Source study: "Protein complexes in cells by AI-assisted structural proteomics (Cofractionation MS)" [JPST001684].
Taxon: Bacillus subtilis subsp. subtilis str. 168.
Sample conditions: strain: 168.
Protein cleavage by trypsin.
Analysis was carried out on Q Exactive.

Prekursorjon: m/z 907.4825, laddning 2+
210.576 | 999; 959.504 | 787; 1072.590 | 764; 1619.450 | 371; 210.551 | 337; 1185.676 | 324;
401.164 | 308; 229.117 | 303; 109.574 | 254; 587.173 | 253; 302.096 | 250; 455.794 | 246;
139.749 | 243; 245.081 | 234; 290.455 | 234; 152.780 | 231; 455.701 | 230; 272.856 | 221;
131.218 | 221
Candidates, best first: {"VGDEVEIIGLQE(me)ENKK": "20%", "VGDEVEIIGLQEE(me)NKK": "20%"}
Explained peaks, taking the likeliest candidate: {"GDE internal": 302.096, "b4": 401.164, "y8": 959.504, "y9": 1072.590, "y10": 1185.676}